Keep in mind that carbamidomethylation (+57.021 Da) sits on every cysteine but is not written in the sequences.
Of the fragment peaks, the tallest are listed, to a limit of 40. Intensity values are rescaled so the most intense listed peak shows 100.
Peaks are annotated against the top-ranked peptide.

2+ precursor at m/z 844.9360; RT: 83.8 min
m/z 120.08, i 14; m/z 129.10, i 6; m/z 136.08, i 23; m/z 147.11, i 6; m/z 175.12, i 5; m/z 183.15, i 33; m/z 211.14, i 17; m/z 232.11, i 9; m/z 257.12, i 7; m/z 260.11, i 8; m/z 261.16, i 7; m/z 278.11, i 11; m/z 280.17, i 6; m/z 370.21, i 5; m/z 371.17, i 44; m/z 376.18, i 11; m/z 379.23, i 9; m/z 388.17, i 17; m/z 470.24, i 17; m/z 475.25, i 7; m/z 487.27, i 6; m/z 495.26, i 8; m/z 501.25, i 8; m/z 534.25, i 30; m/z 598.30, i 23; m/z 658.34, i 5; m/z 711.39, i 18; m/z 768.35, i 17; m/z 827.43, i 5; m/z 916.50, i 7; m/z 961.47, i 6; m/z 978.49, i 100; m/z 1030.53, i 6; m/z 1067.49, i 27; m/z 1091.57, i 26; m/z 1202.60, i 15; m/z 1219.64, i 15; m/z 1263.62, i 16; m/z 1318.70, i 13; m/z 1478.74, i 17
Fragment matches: immonium F (120.08); y1-H2O (129.10); y1 (147.11); a2 (183.15); b2 (211.14); int(CV-CO) (232.11); int(CV) (260.11); b3 (371.17); int(CVQ) (388.17); b4 (470.24); y4 (495.26); int(ICVQ) (501.25); b5 (598.30); b6 (711.39); y7 (768.35); y9-NH3 (961.47); y9 (978.49); y10 (1091.57); y11-NH3 (1202.60); y11 (1219.64); y12 (1318.70); y13 (1478.74)
Possible peptides:
1. PICVQLPIGSESNFK - secure
Explained intensity: 69%; Backbone bonds with an ion: 8 of 14; Protein match: Elongation factor G (fusA, A0A3G8M7C7); Position in protein: 159-173; Observed mass: 1687.857 Da

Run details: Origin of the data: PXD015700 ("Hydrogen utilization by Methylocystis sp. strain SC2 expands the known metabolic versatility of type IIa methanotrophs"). The sample originates from Methylocystis hydrogenophila. The sample was digested using trypsin. Instrument for these spectra: Q Exactive.